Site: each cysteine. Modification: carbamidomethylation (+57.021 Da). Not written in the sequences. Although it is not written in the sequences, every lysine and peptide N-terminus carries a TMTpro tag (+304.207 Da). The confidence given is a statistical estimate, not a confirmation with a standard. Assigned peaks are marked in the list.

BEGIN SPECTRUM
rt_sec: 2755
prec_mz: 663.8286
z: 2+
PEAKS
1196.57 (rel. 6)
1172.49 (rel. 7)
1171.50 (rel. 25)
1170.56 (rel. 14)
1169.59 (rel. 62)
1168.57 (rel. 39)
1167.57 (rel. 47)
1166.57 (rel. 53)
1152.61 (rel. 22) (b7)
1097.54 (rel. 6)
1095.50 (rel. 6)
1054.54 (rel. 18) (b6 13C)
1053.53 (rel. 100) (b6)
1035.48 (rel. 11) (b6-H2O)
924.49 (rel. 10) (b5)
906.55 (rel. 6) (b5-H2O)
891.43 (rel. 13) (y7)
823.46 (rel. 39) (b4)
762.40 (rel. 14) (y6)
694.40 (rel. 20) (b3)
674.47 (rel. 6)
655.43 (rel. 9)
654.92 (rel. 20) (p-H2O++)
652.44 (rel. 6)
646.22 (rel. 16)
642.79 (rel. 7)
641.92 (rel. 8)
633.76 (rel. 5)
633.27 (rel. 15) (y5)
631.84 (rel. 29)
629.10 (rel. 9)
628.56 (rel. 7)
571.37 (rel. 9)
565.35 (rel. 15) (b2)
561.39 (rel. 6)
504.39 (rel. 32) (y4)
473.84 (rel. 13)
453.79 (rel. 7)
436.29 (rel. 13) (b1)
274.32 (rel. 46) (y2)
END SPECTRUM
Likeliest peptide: MEEETEVR [99%]
PTMs: only the fixed ones; Molecular formula: C48[13C]7H92N12[15N]2O21S; Theoretical neutral mass: 1325.6458 Da; Precursor mass error: -2.4 ppm; Explained intensity: 50%; Protein match: Pinin (PNN, Q9H307); Residues: 366-373; Protein's organism: Homo sapiens; Measured neutral mass: 1325.643 Da; Order not fixed by the main ion series: none

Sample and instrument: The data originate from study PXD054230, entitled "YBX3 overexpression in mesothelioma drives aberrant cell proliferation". Sample organism: Homo sapiens. Protease: trypsin. Instrument: Orbitrap Fusion Lumos; fragmentation: CID. The fragment scans are low resolution (about ±0.5 m/z).